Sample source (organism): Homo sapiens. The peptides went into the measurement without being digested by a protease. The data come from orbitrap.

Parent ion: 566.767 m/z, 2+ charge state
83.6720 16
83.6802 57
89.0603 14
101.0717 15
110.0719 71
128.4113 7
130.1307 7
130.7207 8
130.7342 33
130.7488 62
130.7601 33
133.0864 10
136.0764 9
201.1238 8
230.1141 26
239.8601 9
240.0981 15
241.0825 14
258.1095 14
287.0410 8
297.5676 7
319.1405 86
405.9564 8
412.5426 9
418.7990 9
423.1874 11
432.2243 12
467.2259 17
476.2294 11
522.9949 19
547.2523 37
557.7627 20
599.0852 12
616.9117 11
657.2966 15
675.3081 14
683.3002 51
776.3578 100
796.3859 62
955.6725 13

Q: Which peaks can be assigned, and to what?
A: y2 = 319.14, y3 = 432.22, y4 = 547.25, y5 = 675.31, y6 = 776.36, b2 = 258.11, b8++ = 476.23, y5-H2O = 657.30, b2-H2O = 240.10, b2-NH3 = 241.08, b6-H2O = 683.30, b7-H2O = 796.39, b8-H2O++ = 467.23, a1 = 101.07, a2 = 230.11, precursor-H2O++ = 557.76, int VT = 201.12, Imm-H = 110.07, Imm-Y = 136.08

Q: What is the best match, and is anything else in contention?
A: QEVTQDLHY, probability 99%

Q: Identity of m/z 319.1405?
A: The ion y2 accounts for m/z 319.1405: the last 2 residues (HY), charge 1+.

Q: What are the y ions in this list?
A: y2, y3, y4, y5 and y6.

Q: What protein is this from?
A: Septin-2 (SEPTIN2, Q15019), residues 288 to 296.

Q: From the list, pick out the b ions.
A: b2 and b8.